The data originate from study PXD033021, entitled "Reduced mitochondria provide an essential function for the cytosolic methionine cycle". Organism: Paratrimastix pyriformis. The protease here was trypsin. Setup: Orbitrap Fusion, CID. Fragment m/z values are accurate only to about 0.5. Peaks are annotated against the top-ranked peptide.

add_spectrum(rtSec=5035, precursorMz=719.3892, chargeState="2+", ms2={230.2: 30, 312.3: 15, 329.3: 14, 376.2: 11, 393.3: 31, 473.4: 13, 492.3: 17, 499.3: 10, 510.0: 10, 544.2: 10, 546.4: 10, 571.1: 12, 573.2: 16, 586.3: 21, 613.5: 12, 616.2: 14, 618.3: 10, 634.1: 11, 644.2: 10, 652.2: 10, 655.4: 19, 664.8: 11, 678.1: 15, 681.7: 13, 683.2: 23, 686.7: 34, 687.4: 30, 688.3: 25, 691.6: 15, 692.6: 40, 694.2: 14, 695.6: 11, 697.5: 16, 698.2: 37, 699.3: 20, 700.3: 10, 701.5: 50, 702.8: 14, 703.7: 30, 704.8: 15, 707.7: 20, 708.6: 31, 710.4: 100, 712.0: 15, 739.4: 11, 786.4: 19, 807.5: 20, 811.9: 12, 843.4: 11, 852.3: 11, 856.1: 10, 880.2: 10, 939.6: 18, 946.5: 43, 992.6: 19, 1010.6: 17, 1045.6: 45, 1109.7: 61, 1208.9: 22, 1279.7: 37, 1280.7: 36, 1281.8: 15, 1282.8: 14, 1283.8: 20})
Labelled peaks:
mz,ion
329.3,y3 +PGR
499.3,y5 +AV
586.3,y6 +S
786.4,y8 +SL
946.5,y9 +C(cam)
1045.6,y10 +V
393.3,b1 +(tmt)-Y
492.3,b2 +V
739.4,b4 +C(cam)S
939.6,b6 +LS
1010.6,b7 +A
1109.7,b8 +V
992.6,b7-H2O
710.4,p-H2O²⁺
Peptide: (tmt)-YVC(cam)SLSAVPGR
Chance of being right: 99%
Modifications: a TMT 6/10/11-plex tag on the N-terminus and carbamidomethylation on C3
Chemical formula: C60[13C]4H105N16[15N]O18S
Mass error: -0.7 ppm
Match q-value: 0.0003
Source protein: Ribosomal RNA processing protein 36 (PAPYR_2687, A0ABQ8UNV0)
Position in protein: 851-861
Protein's organism: Paratrimastix pyriformis
Neutral mass: 1436.764 Da
Order not fixed by the main ion series: P9-R11